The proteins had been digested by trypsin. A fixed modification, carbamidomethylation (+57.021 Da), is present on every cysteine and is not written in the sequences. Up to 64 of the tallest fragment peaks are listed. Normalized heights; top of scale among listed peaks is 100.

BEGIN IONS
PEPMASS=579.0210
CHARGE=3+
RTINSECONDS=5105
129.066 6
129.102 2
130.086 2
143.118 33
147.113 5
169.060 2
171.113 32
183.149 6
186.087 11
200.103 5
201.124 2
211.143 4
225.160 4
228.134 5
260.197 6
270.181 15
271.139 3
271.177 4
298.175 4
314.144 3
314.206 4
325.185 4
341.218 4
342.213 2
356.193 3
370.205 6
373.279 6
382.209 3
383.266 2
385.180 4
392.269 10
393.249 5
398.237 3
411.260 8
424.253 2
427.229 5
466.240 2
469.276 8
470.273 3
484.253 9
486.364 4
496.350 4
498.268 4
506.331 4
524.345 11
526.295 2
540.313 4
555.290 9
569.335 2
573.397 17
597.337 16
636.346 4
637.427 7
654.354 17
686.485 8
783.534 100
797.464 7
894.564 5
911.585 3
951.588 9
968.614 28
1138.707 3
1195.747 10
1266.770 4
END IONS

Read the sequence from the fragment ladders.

A neutral mass of 1734.041 Da follows from the precursor at m/z 579.0210 with charge 3+.

y series read C-terminus first; origin at water plus a proton (19.018):
y1 147.113: +128.095 = K
y2 260.197: +113.084 = L/I
y3 373.279: +113.082 = L/I
y4 486.364: +113.085 = L/I
y5 573.397: +87.033 = S
y6 686.485: +113.088 = L/I
y7 783.534: +97.049 = P
y8 911.585: +128.051 = Q
y9 968.614: +57.029 = G
y11 1138.707: +170.093 = possibly A + V, or G + L/I (order not shown)
y12 1195.747: +57.040 = G
y13 1266.770: +71.023 = A
Step from the last y ion to MH+: 468.28 = a stretch of undetermined residues

b series (read from the N-terminus; start 1.007, a proton):
b2 171.113: +170.106 = possibly A + V, or G + L/I (order not shown)
b3 270.181: +99.068 = V
b4 341.218: +71.037 = A
b5 398.237: +57.019 = G
b6 469.276: +71.039 = A
b7 540.313: +71.037 = A
b8 597.337: +57.024 = G
b9 654.354: +57.017 = G

Given the precursor mass, the b ion at 654.354 and the y ion at 968.614 break bonds that are 113.09 apart: L/I

Combined: <gap 170.106>VAGAAGGLGQPLSLLLK. These steps give only the mass of each gap. Any L could be I.

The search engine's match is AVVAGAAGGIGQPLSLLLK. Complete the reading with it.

170.106 = AV (calculated 170.106)
Calculated mass 1734.040 Da; observed 1734.041 Da.

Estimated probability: 99%
Peaks accounted for: 147.113 (y1), 260.197 (y2), 373.279 (y3), 486.364 (y4), 573.397 (y5), 686.485 (y6), 783.534 (y7), 392.269 (y7 2+), 911.585 (y8), 968.614 (y9), 1138.707 (y11), 1195.747 (y12), 1266.770 (y13), 171.113 (b2), 270.181 (b3), 341.218 (b4), 398.237 (b5), 469.276 (b6), 540.313 (b7), 597.337 (b8), 654.354 (b9), 129.102 (y1-H2O), 130.086 (y1-NH3), 383.266 (y7-H2O 2+), 894.564 (y8-NH3), 951.588 (y9-NH3), 636.346 (b9-H2O), 143.118 (a2), 129.066 (int. AG), 183.149 (int. PL-CO), 186.087 (int. GQ), 200.103 (int. AGA), 201.124 (int. LS), 211.143 (int. PL), 228.134 (int. VAG), 271.139 (int. AGAA), 298.175 (int. PLS), 314.206 (int. LSL), 356.193 (int. GIGQ), 411.260 (int. PLSL), 524.345 (int. PLSLL), 637.427 (int. PLSLLL)